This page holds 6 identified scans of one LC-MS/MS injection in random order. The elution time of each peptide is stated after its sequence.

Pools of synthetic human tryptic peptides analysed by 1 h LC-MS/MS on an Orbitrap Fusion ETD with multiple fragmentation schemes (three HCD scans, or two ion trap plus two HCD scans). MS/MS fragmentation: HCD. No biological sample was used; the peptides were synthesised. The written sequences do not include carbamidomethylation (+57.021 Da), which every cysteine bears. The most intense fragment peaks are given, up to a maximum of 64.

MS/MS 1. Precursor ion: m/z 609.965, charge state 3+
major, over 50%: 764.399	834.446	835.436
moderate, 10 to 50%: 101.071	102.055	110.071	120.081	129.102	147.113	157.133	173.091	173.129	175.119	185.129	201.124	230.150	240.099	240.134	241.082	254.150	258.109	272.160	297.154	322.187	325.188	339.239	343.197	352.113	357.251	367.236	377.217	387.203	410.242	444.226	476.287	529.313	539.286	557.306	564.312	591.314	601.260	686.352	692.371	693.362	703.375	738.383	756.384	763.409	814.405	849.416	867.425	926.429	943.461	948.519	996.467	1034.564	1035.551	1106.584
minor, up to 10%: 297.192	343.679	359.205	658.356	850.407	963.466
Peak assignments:
y1 +K	147.113
y6	756.384
b4	387.203
b5 +G	444.226
b6 +L	557.306
b7 +E	686.352
b8 +Q	814.405
b9 +E	943.461
y1-H2O	129.102
y2-H2O	230.150
y3-H2O	377.217
y4-H2O	476.287
y5-H2O	591.314
y6-H2O	738.383
y7-H2O	867.425
y8-H2O	996.467
b9-NH3	926.429
a6	529.313
a7	658.356
int PAA	240.134
int PAAG	297.154
int PAAGL	410.242
int PAAGLE	539.286
imm. Q	101.071
imm. E	102.055
imm. F	120.081
Candidate peptides: {"FPAAGLEQEEFDVFTK": "high"}
Retention time: 46.2 min

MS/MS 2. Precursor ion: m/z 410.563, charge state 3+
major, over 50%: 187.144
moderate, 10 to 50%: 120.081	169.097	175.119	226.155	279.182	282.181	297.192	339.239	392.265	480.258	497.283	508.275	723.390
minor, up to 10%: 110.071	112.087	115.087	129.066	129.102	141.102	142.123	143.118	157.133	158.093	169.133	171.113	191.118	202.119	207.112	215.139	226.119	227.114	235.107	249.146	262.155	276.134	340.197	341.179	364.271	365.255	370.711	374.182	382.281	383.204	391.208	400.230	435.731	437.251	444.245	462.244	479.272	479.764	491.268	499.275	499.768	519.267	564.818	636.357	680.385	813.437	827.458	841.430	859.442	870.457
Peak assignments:
y1 +R	175.119
y3 +PQ	400.230
y4 +P	497.283
y4^2+	249.146
y6^2+ +SR	370.711
y7^2+ +F	444.245
y8^2+ +A	479.764
y9^2+ +G	508.275
y10^2+ +L	564.818
b2 +TL	215.139
y1-NH3	158.093
y3-NH3	383.204
y4-H2O	479.272
y4-NH3	480.258
y5-NH3	636.357
y6-NH3	723.390
y7-NH3	870.457
y7-NH3^2+	435.731
y9-H2O^2+	499.275
a2	187.144
int GA	129.066
int LG-CO	143.118
int LG	171.113
int FS-CO	207.112
int PQ	226.119
int FS	235.107
int GAF	276.134
int FSR	391.208
int AFSR	462.244
imm. R-NH3	112.087
imm. F	120.081
Candidate peptides: {"TLGAFSRPPQR": "high"}
Retention time: 23.9 min

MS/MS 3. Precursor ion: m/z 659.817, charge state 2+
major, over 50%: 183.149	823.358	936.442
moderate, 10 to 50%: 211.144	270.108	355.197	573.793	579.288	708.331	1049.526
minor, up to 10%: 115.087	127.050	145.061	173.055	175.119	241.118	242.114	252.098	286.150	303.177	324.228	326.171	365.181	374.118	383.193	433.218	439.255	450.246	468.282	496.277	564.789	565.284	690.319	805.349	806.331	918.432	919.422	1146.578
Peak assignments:
y1 +R	175.119
y2 +Q	303.177
y3 +F	450.246
y4 +E	579.288
y5 +E	708.331
y6 +D	823.358
y7 +L	936.442
y8 +I	1049.526
y9 +P	1146.578
y9^2+	573.793
b2 +GD	173.055
b3 +P	270.108
b4 +I	383.193
b5 +L	496.277
y2-NH3	286.150
y3-NH3	433.218
y5-H2O	690.319
y6-H2O	805.349
y6-NH3	806.331
y7-H2O	918.432
y7-NH3	919.422
y9-H2O^2+	564.789
y9-NH3^2+	565.284
b3-H2O	252.098
b4-H2O	365.181
a2	145.061
a3	242.114
a4	355.197
a5	468.282
int PI-CO	183.149
int PI	211.144
int PIL	324.228
int DPI	326.171
int DEE	374.118
int DPIL	439.255
Candidate peptides: {"GDPILDEEFQR": "high"}
Retention time: 36.9 min

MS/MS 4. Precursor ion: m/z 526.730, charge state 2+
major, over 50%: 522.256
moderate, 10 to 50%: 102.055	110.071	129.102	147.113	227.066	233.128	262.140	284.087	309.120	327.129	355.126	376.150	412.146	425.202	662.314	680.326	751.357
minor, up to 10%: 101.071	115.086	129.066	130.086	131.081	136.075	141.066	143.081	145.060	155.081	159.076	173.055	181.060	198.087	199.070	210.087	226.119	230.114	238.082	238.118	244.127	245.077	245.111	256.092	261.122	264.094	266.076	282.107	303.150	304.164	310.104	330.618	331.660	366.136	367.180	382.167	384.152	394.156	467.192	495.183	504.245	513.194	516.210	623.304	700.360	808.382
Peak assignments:
y1 +K	147.113
y2 +D	262.140
y3 +Y	425.202
y4 +P	522.256
y5 +T	623.304
y6 +G	680.326
y7 +A	751.357
y8 +G	808.382
b2 +ED	245.077
y1-H2O	129.102
y1-NH3	130.086
y2-H2O	244.127
y2-NH3	245.111
y4-H2O	504.245
y5-H2O^2+	303.150
y6-H2O	662.314
y6-H2O^2+	331.660
y7-H2O^2+	367.180
b2-H2O	227.066
b3-H2O	284.087
b4-H2O	355.126
b5-H2O	412.146
b6-H2O	513.194
a1	102.055
int GA-CO	101.071
int GA	129.066
int GT-CO	131.081
int GT-H2O	141.066
int DG-CO	145.060
int GT	159.076
int DG	173.055
int AGT	230.114
int PY-CO	233.128
int PY	261.122
int PYD	376.150
imm. Y	136.075
Candidate peptides: {"EDGAGTPYDK": "high"}
Retention time: 15.0 min

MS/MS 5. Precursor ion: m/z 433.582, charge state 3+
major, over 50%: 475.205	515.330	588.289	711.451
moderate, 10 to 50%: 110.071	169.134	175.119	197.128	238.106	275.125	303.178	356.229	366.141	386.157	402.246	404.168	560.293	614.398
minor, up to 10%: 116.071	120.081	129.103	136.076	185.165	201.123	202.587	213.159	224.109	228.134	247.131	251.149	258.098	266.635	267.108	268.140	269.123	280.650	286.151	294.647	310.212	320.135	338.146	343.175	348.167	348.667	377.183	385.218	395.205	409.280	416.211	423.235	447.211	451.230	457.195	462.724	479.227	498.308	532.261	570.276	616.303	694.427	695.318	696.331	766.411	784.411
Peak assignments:
y1 +R	175.119
y2 +Q	303.178
y3 +V	402.246
y4 +L	515.330
y5 +V	614.398
y6 +P	711.451
y6^2+	356.229
b2 +HH	275.125
b3 +E	404.168
b3^2+	202.587
b4 +A	475.205
b4^2+	238.106
b5 +I	588.289
b5^2+	294.647
b6^2+ +P	343.175
b7 +V	784.411
y2-NH3	286.151
y3-NH3	385.218
y4-NH3	498.308
y6-NH3	694.427
b3-H2O	386.157
b4-H2O	457.195
b5-H2O	570.276
a2	247.131
a4	447.211
a5	560.293
int PV-CO	169.134
int VL-CO	185.165
int PV	197.128
int VL	213.159
int VQ	228.134
int HE	267.108
int IPV	310.212
int HEA-H2O	320.135
int HEA	338.146
int PVLV	409.280
int HEAI	451.230
imm. H	110.071
Candidate peptides: {"HHEAIPVLVQR": "high"}
Retention time: 28.0 min

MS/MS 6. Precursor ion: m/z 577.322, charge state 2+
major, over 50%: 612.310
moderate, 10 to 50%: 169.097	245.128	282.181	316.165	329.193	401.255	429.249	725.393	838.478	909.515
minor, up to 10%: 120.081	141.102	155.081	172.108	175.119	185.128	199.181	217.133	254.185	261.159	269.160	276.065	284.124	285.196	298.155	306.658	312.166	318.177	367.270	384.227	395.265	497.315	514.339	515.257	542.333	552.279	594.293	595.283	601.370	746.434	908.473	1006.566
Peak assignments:
y1 +R	175.119
y3 +PG	329.193
y5 +GE	515.257
y6 +P	612.310
y6^2+	306.658
y7 +I	725.393
y8 +L	838.478
y9 +A	909.515
y10 +P	1006.566
b2 +FP	245.128
b3 +A	316.165
b4 +L	429.249
b5 +I	542.333
y3-NH3	312.166
y6-H2O	594.293
y6-NH3	595.283
b3-H2O	298.155
a2	217.133
a4	401.255
a5	514.339
int PA-CO	141.102
int PG	155.081
int PA	169.097
int AL	185.128
int PAL	282.181
int PGE	284.124
int PALI	395.265
imm. F	120.081
Candidate peptides: {"FPALIPGEPGR": "high"}
Retention time: 42.4 min